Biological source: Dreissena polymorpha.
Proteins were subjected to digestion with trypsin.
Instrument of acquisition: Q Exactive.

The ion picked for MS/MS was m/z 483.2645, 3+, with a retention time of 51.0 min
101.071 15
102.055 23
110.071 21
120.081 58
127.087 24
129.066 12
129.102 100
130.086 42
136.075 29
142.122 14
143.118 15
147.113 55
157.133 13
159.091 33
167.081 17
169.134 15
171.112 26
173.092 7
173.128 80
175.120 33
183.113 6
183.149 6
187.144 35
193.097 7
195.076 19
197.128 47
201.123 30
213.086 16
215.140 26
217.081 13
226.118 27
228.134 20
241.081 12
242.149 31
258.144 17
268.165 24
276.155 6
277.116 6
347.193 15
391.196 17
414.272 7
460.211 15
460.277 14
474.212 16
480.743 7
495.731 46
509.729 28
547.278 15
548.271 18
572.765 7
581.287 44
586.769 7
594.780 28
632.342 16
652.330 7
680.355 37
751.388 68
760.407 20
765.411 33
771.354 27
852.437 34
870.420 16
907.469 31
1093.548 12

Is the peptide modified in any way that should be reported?
No, none.

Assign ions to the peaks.
- y1 +R, 175.120
- y5, 632.342
- y6 +Q, 760.407
- y7 +F, 907.469
- y8 +W, 1093.548
- y8 2+, 547.278
- b2 +LG, 171.112
- b3 +A, 242.149
- a2, 143.118
- imm. Q, 101.071
- imm. F, 120.081
- imm. W, 159.091

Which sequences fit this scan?
LGAIWFQTNKNR
How sure: 99%

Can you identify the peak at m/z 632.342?
That's y5 at m/z 632.342, in other words the last 5 residues (TNKNR), charge 1+.

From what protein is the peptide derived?
Jacalin-type lectin domain-containing protein (DPMN_031971, A0A9D4RJL3), residues 134 to 145; it is shared, with other genes numbering 2.

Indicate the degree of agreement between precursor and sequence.
The error is -1.0 ppm, given a calculated m/z of 483.2650.